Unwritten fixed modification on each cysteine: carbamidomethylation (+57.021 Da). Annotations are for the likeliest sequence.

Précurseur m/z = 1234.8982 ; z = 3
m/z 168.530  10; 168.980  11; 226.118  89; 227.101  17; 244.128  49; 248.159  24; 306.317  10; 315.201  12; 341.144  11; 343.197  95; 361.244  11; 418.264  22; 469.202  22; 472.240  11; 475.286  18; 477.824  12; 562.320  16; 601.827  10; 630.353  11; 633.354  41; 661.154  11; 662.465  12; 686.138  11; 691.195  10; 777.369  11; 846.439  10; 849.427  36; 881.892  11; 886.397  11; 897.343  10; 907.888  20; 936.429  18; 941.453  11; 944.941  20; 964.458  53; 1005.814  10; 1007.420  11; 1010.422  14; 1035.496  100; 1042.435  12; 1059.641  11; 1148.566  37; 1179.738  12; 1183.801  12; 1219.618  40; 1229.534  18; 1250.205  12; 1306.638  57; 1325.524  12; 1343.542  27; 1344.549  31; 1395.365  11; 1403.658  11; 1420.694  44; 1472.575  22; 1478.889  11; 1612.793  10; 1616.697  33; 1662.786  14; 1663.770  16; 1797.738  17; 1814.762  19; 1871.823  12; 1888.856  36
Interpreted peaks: 248.159 = y2 +TK | 361.244 = y3 +L | 418.264 = y4 +G | 475.286 = y5 +G | 562.320 = y6 +S | 633.354 = y7 +A | 849.427 = y9 +TD | 964.458 = y10 +D | 1035.496 = y11 +A | 1148.566 = y12 +L | 1219.618 = y13 +A | 1306.638 = y14 +S | 1420.694 = y15 +N | 1662.786 = y17 +NQ | 1888.856 = y19 +PE | 944.941 = y19^2+ | 244.128 = b2 +[Carbamyl]-SL | 343.197 = b3 +V | 472.240 = b4 +E | 941.453 = b8 | 1814.762 = b16 | 907.888 = b16^2+ | 1403.658 = y15-NH3 | 936.429 = y19-NH3^2+ | 226.118 = b2-H2O | 1797.738 = b16-NH3 | 315.201 = a3 | 227.101 = EP internal | 341.144 = PEN internal | 469.202 = PENQ internal
Interpretation: [Carbamyl]-SLVEPKEDEKGDDVDDPENQNSALADTDASGGLTK 99%
Monoisotopic mass: 3701.6664 Da; Precursor error: +1.7 ppm; Intensity explained: 68%; Bond coverage: 19 of 34; Protein match: A-kinase anchor protein 12 (AKAP12, Q02952); Residues: 1691-1725; Precursor neutral mass: 3701.673 Da

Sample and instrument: Taxonomy: Homo sapiens. The sample: clinical group: histologically normal; time: fetal; material: testis; extract: basic reversed-phase peptide fractionation; method: basic reversed-phase fractionation, LTQ Orbitrap Elite; fraction: 06. enzyme=trypsin. Fragmentation was carried out by HCD.